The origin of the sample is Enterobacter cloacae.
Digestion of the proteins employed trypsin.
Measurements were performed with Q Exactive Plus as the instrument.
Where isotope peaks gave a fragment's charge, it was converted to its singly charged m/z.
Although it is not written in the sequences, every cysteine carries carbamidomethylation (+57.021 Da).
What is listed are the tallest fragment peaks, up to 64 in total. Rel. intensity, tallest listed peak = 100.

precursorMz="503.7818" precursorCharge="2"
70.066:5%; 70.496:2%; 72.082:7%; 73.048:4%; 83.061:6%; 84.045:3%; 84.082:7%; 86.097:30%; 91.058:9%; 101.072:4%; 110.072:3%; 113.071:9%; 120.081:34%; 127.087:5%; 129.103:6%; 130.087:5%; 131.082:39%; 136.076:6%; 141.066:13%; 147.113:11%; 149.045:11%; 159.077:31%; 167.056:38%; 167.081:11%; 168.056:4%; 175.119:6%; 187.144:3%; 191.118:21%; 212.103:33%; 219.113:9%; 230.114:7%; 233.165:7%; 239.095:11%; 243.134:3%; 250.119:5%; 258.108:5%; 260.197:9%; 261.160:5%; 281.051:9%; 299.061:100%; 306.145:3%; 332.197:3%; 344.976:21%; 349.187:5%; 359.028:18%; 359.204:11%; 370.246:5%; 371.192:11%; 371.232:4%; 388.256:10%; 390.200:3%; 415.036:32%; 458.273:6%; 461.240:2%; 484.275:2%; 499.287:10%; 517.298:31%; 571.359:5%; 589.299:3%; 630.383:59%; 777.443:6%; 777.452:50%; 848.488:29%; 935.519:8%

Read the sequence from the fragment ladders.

The neutral mass is 1005.549 Da for the 2+ precursor at m/z 503.7818.

The y ions, taken from the C-terminus, build up from water plus a proton (19.018):
y1 147.113: +128.095 = K
y2 260.197: +113.084 = L/I
y3 388.256: +128.059 = Q
y4 517.298: +129.042 = E
y5 630.383: +113.085 = L/I
y6 777.452: +147.069 = F
y7 848.488: +71.036 = A
y8 935.519: +87.031 = S
The gap from the last y ion to the whole peptide (MH+) is 71.04, which corresponds to A

Start at 1.007 (a proton) and follow the b series from the N-terminus:
b2 159.077: +158.070 = tentatively A + S, or G + T, order unknown
b3 230.114: +71.037 = A

It matches ASAFLEQLK, which is 1005.549 Da by calculation. Telling L from I takes more than these masses.

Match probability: 0.99
Matched peaks:
84.045	imm(E-H2O)
84.082	imm(K-NH3)
86.097	imm(L/I)
101.072	imm(Q)
120.081	imm(F)
129.103	y1-H2O
130.087	y1-NH3
131.082	a2
141.066	b2-H2O
147.113	y1
159.077	b2
191.118	int. AF-CO
212.103	b3-H2O
219.113	int. AF
230.114	b3
233.165	int. FL-CO
243.134	int. LE
258.108	int. EQ
260.197	y2
261.160	int. FL
306.145	int. SAF
332.197	int. AFL
370.246	y3-H2O
371.192	int. LEQ
371.232	y3-NH3
388.256	y3
461.240	int. AFLE
484.275	int. LEQL
499.287	y4-H2O
517.298	y4
630.383	y5
777.452	y6
848.488	y7
935.519	y8